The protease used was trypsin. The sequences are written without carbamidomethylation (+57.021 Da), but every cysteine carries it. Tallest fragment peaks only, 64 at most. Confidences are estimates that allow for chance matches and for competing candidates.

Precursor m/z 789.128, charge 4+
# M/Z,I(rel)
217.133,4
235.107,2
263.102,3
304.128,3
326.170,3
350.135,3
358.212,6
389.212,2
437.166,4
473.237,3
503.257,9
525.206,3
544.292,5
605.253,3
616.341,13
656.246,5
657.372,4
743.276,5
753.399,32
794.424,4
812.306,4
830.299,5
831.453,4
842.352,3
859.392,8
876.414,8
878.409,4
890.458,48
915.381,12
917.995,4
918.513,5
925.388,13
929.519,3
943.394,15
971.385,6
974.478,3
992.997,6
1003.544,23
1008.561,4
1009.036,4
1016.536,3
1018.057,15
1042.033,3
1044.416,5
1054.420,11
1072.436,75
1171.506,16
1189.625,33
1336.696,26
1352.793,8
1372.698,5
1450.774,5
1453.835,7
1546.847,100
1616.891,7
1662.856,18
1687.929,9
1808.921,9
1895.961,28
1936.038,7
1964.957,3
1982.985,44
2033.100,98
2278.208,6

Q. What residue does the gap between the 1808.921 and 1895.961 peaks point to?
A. The match is serine (S): gap 87.040, residue mass 87.032.

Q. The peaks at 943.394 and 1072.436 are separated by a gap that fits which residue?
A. For a gap of 129.042, the match is glutamate (E), with residue mass 129.043.

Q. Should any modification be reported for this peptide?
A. Yes, the peptide carries deamidation on N4.

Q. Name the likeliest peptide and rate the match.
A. TGGN(deam)GHMSSLEVSSFDPLFWLHHINVDR (90%)

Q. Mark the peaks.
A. SF internal at 235.107 | FD internal at 263.102 | DPL internal at 326.170 | SFD internal at 350.135 | PLF internal at 358.212 | y3 at 389.212 | SSFD internal at 437.166 | FDPL internal at 473.237 | y4 at 503.257 | b6 at 525.206 | PLFW internal at 544.292 | y5 at 616.341 | b7 at 656.246 | PLFWL internal at 657.372 | b8 at 743.276 | y6 at 753.399 | b9-H2O at 812.306 | y7 at 890.458 | b10-H2O at 925.388 | b10 at 943.394 | y8 at 1003.544 | b11-H2O at 1054.420 | b11 at 1072.436 | b12 at 1171.506 | y9 at 1189.625 | y10 at 1336.696 | y14 at 1808.921 | y15 at 1895.961 | y16 at 1982.985